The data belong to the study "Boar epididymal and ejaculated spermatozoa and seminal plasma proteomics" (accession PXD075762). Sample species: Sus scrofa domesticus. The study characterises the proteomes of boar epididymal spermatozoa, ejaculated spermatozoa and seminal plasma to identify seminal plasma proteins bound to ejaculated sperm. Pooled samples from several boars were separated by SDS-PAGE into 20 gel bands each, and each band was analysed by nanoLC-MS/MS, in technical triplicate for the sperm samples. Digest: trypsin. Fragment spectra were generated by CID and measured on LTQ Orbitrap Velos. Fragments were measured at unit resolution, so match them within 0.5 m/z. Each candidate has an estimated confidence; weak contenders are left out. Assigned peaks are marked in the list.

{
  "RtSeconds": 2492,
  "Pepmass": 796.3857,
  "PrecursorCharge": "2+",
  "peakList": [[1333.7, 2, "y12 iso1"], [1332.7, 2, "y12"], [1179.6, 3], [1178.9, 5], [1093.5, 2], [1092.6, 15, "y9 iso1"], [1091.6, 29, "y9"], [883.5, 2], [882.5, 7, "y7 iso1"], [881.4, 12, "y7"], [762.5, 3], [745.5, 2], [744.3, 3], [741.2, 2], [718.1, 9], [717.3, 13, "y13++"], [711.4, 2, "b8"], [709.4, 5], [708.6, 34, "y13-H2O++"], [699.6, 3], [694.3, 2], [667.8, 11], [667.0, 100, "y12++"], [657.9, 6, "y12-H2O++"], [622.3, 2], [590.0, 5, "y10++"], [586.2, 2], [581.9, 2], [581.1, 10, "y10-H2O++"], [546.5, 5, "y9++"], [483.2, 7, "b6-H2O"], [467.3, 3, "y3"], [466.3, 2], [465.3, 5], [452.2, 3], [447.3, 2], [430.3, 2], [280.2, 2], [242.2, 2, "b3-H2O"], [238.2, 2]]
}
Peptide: ASTPGSPLSPTEYER - 0.90
Modified residues: none
Chemical formula: C68H106N18O26
Monoisotopic mass: 1590.7526 Da
Precursor error: +2.7 ppm
Share of listed intensity explained: 77%
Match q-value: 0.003
Cleavage: one end was not made by the enzyme
Order not shown by the fragments: A1-S2, P4-G5, P7-L8, S9-E12, Y13-R15